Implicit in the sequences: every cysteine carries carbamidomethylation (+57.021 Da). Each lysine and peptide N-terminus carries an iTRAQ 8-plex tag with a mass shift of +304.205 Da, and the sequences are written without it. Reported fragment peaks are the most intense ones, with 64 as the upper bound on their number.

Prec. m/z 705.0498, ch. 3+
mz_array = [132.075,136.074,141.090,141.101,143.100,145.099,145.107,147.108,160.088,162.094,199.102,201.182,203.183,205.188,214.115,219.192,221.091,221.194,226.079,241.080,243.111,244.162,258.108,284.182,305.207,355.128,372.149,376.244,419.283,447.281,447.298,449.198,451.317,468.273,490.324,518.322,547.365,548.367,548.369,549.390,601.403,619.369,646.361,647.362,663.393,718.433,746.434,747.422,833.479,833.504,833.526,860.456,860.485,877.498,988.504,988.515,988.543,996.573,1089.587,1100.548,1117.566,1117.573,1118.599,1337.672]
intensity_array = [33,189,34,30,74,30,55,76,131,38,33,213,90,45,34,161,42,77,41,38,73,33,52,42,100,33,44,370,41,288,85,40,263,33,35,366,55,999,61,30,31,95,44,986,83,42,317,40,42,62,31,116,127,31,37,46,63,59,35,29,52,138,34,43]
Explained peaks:
Imm-Y: 136.074
int(YG): 221.091
int(QE): 258.108
int(NQE): 372.149
b1: 376.244
b2: 447.281
int(YGLD): 449.198
y1: 451.317
a3: 490.324
b3: 518.322
y2: 548.369
a4: 619.369
y3-NH3: 646.361
b4: 647.362
y3: 663.393
a5: 718.433
b5: 746.434
y5: 833.504
y13-H2O²⁺: 860.456
b6: 860.485
b7: 988.543
y6: 996.573
a8: 1089.587
b8-NH3: 1100.548
b8: 1117.573
b10: 1337.672
Ranked matches:
  AAAEVNQEYGLDPK - very high, 99%
Mods: only the fixed ones | Theoretical neutral mass: 2112.1313 Da | Organism: Mus musculus

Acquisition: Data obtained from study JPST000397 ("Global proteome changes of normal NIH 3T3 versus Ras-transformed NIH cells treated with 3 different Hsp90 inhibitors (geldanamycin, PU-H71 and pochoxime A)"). Taxon: Mus musculus. The enzyme used for digestion was trypsin. Spectra from TripleTOF 5600.